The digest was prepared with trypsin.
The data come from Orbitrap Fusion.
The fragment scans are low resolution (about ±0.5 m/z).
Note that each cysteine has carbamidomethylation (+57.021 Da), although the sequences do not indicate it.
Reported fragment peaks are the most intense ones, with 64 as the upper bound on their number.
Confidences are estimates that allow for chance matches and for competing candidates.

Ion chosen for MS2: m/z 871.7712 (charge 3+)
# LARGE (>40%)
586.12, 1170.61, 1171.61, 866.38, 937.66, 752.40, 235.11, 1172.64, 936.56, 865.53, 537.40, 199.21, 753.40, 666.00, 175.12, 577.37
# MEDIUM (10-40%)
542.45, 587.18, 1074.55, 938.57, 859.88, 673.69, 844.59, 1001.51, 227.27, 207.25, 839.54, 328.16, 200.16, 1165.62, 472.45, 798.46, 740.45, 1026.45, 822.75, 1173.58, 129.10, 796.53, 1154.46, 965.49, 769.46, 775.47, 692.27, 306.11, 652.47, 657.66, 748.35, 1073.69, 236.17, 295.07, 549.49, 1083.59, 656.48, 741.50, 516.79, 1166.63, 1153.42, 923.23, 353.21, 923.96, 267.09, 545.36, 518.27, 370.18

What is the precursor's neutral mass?
Neutral mass = 3 × (m/z − 1.00728) = 2612.292 Da.

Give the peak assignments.
175.12	y1
199.21	a2
227.27	b2
518.27	b5
537.40	y10(2+)
586.12	y11(2+)
666.00	b13(2+)
752.40	y7
769.46	b7
796.53	y23(3+)
798.46	a8
839.54	b16(2+)
865.53	y8
923.23	y18(2+)
936.56	y9
1073.69	y10
1074.55	b10
1165.62	y22(2+)
1170.61	y11

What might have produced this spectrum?
- LLGSFNHGTM[Oxidation]ANALPHAIGAQSAYR | 99%

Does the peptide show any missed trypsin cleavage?
None were missed.

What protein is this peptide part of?
Pyruvate dehydrogenase [ubiquinone] (poxB, A0QUP4), residues 399 to 423.

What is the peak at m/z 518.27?
The identity of the m/z 518.27 peak is b5: the first 5 residues (LLGSF), charge 1+.